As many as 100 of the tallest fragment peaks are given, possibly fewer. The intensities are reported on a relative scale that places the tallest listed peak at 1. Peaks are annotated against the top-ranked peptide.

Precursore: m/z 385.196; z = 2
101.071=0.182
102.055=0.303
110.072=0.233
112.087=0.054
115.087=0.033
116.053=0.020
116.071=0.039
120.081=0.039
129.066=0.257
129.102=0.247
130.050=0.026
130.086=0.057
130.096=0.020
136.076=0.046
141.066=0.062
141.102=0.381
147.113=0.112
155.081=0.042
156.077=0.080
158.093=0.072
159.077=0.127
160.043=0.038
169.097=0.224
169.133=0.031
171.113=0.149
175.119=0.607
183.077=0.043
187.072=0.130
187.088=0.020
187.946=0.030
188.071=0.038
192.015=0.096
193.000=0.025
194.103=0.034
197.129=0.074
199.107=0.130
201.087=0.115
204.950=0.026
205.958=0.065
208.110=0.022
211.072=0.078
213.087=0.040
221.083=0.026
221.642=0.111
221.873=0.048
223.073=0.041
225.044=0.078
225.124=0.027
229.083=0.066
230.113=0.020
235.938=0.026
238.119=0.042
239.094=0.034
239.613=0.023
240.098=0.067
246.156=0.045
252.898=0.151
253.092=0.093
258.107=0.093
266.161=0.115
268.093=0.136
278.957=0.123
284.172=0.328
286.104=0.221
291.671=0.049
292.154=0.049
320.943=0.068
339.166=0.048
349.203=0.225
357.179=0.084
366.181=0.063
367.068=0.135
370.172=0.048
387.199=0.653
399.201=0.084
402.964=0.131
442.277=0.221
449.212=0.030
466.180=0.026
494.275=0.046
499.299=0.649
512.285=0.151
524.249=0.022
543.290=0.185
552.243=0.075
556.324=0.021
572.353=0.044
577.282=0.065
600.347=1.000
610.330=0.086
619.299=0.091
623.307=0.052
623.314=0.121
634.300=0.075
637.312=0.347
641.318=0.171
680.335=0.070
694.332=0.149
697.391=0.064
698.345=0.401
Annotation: 147.113 is y1 | 284.172 is y2 | 399.201 is y3 | 512.285 is y4 | 641.318 is y5 | 698.345 is y6 | 129.066 is b2 | 258.107 is b3 | 129.102 is y1-H2O | 130.086 is y1-NH3 | 266.161 is y2-H2O | 494.275 is y4-H2O | 623.314 is y5-H2O | 680.335 is y6-H2O | 240.098 is b3-H2O | 101.071 is a2 | 230.113 is a3 | 102.055 is imm. E | 110.072 is imm. H
Assignment: AGELDHK (firm)
Mods: none
Chemical formula: C32H52N10O12
Backbone bonds with an ion: 6 of 6
Precursor neutral mass: 768.377 Da
Peptide ends: one end was not made by the enzyme
Order taken from the database: none

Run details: Enzymatic digestion was performed using trypsin. The mass spectrometer was Orbitrap Fusion. Where isotope peaks gave a fragment's charge, it was converted to its singly charged m/z.